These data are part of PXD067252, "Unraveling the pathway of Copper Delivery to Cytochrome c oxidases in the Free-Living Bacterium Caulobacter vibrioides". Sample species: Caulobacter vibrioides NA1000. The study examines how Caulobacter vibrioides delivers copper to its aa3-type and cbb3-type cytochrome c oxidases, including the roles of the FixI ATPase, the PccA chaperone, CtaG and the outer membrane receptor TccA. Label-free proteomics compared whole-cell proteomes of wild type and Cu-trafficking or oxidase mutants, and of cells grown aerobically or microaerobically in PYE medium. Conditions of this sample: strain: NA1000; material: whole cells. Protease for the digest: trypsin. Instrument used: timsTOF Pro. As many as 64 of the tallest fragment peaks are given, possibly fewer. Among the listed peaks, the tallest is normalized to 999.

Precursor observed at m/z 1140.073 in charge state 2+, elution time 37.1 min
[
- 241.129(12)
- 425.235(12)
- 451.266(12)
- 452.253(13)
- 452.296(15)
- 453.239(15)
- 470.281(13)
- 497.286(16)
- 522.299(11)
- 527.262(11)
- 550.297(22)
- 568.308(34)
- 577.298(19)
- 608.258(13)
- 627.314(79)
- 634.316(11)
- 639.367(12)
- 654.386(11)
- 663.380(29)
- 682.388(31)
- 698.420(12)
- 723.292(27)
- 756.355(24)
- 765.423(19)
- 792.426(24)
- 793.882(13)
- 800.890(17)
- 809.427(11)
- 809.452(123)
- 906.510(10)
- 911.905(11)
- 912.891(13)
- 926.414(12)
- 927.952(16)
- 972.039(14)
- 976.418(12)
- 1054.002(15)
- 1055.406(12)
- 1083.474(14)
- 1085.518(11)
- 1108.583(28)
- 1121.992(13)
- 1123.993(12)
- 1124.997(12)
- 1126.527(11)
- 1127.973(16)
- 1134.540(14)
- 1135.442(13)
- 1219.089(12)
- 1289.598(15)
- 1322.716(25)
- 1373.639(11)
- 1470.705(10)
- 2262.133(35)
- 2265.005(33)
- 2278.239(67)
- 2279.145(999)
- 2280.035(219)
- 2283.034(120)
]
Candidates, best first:
1. APNTIALQPGM[Oxidation]IVSNEPGYYK | 0.90
Modifications: oxidation on M11
Matched intensity: 56%
Backbone bonds with an ion: 6 of 20
Precursor neutral mass: 2278.131 Da
Ions assigned:
mz,ion
550.30,b6-H2O
568.31,b6
627.31,y5
663.38,b7-H2O
756.36,y6
792.43,b8-NH3
809.45,b8
906.51,b9
1322.72,b13
1373.64,y12
1470.71,y13
2279.15,precursor